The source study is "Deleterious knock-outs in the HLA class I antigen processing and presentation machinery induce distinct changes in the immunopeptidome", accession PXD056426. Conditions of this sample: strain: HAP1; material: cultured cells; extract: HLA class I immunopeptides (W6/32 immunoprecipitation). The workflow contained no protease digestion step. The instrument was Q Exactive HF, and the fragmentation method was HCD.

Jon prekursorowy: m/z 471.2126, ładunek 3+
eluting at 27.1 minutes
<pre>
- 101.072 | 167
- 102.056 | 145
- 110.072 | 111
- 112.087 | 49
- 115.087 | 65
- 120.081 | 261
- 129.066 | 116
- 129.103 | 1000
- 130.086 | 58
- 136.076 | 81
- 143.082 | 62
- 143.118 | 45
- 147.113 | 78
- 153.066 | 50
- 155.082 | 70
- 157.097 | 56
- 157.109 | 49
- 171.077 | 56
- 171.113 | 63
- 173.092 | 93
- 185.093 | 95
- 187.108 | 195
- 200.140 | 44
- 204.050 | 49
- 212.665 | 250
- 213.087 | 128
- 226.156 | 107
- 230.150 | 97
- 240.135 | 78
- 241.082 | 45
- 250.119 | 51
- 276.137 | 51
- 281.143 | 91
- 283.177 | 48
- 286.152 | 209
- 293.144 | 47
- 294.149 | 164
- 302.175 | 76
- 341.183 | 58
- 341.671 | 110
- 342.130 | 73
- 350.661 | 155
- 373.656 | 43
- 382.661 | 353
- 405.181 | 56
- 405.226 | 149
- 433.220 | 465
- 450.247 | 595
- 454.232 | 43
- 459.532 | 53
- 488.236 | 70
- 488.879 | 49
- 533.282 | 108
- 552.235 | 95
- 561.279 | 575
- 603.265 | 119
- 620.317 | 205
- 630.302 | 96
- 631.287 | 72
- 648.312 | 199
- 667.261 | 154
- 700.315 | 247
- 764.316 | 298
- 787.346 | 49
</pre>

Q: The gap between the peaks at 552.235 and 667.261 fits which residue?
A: Here the gap is 115.026, a match for aspartate (D) with its residue mass of 115.027.

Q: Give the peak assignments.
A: y1 at 147.11; y2 at 294.15; y4 at 552.24; y5 at 667.26; y6 at 764.32; y6^2 at 382.66; b2 at 286.15; b3 at 433.22; b4 at 561.28; b4^2 at 281.14; b5 at 648.31; y1-H2O at 129.10; y1-NH3 at 130.09; y2-CH4SO at 230.15; y2-H2O at 276.14; y3-H2O at 405.18; y4-CH4SO at 488.24; y5-CH4SO at 603.27; y6-CH4SO at 700.32; y6-CH4SO^2 at 350.66; y6-H2O^2 at 373.66; y7-CH4SO at 787.35; b5-H2O at 630.30; b5-NH3 at 631.29; a3 at 405.23; a4 at 533.28; a5 at 620.32; int(PDE) at 342.13; Q immonium at 101.07; E immonium at 102.06; R-NH3 immonium at 112.09; F immonium at 120.08

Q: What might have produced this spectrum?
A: REFQSPDEEM[Oxidation]K, confident, 99%